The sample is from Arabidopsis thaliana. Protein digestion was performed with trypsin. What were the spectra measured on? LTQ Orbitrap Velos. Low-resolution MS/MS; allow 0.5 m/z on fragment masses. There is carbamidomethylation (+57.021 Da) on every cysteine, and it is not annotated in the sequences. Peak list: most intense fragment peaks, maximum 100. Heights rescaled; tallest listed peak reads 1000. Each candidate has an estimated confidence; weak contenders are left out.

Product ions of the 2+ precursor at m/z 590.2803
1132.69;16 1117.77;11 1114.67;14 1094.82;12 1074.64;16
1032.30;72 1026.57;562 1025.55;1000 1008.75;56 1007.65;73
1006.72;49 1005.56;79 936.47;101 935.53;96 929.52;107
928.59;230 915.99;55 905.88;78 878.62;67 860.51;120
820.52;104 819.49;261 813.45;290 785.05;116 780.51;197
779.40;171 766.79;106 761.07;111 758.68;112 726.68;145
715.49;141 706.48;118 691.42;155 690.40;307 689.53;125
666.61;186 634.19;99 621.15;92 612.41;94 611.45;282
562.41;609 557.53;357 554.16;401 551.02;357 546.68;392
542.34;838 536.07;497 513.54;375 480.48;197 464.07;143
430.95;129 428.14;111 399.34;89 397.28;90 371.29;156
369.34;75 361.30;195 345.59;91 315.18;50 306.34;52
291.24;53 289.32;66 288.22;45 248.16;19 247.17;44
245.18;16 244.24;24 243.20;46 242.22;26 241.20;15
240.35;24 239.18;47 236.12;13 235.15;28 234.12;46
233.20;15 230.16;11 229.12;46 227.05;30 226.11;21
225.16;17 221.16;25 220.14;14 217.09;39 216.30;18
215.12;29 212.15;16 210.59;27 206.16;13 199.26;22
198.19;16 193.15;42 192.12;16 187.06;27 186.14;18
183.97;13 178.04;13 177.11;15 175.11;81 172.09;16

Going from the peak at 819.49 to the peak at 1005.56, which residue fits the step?
The distance between the peaks is 186.07, which fits the residue mass of tryptophan (W), 186.08.

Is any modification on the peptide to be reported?
Modifications to report: none.

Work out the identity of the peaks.
y1+ at 175.11, b3-H2O+ at 234.12, y2+ at 361.30, y8++ at 513.54, y4+ at 611.45, y4+ M+1 at 612.41, b7+ at 706.48, y6+ at 813.45, b8+ at 819.49, b8+ M+1 at 820.52, y7+ at 928.59, y7+ M+1 at 929.52, b9+ at 1005.56, b9+ M+1 at 1006.72, y8-H2O+ at 1007.65, y8-H2O+ M+1 at 1008.75, y8+ at 1025.55, y8+ M+1 at 1026.57

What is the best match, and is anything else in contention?
GPPDSDHIWR
Match confidence: 99%

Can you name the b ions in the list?
b7, b8 and b9.

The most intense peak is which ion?
Peak m/z 1025.55 -> y8+: the last 8 residues (PDSDHIWR), charge 1+.